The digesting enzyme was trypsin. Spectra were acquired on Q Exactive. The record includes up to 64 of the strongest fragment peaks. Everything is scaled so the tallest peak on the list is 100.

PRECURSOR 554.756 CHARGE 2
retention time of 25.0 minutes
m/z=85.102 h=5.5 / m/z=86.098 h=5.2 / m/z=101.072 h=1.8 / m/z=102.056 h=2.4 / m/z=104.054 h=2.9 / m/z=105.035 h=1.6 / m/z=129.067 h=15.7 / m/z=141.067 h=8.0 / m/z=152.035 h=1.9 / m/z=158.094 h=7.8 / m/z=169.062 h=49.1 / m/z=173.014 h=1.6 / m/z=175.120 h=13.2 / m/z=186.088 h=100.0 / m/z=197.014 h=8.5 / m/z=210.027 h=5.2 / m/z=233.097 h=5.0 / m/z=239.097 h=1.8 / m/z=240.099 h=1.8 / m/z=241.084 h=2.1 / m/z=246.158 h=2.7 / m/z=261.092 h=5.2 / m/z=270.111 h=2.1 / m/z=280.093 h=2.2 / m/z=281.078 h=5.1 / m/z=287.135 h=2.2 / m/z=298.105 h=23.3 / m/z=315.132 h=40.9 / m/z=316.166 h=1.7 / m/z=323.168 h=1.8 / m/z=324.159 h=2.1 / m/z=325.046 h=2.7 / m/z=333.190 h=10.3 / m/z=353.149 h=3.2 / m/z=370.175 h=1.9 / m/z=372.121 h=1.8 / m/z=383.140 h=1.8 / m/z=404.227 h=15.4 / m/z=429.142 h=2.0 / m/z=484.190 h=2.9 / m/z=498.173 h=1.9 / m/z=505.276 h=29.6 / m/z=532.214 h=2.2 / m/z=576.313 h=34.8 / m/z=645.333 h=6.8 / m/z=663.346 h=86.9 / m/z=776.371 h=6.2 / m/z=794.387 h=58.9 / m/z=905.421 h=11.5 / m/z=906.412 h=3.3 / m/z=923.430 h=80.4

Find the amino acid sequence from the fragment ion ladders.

The precursor at m/z 554.756 with charge 2+ has a neutral mass of 1107.497 Da.

From the C-terminus, the y series, with water plus one proton (19.018) as its origin:
y1 175.120: +156.102 = R
y2 246.158: +71.038 = A
y3 333.190: +87.032 = S
y4 404.227: +71.037 = A
y5 505.276: +101.049 = T
y6 576.313: +71.037 = A
y7 663.346: +87.033 = S
y8 794.387: +131.041 = M
y9 923.430: +129.043 = E
How far from the last y ion to MH+? 185.07 = a gap that could be A + N, or G + Q

b ladder, read from the N-terminal end, beginning with a proton (1.007):
b2 186.088: +185.081 = a gap that could be A + N, or G + Q
b3 315.132: +129.044 = E

The steps fix {185.081}EMSATASAR, where a mass stands for residues that they leave open.

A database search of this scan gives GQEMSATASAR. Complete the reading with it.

185.081: GQ, 185.080 by calculation
The whole peptide comes to 1107.498 Da, against 1107.497 measured.

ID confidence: 99%
Annotated peaks:
ion	m/z
y1 +R	175.120
y2 +A	246.158
y3 +S	333.190
y4 +A	404.227
y5 +T	505.276
y6 +A	576.313
y7 +S	663.346
y8 +M	794.387
y9 +E	923.430
b2 +GQ	186.088
b3 +E	315.132
y3-NH3	316.166
y7-H2O	645.333
y7-H2O^2	323.168
y8-H2O	776.371
y9-H2O	905.421
y9-NH3	906.412
b2-NH3	169.062
b3-NH3	298.105
b4-NH3	429.142
a2	158.094
a3	287.135
EM-CO internal	233.097
EM internal	261.092
immonium Q	101.072
immonium E	102.056
immonium M	104.054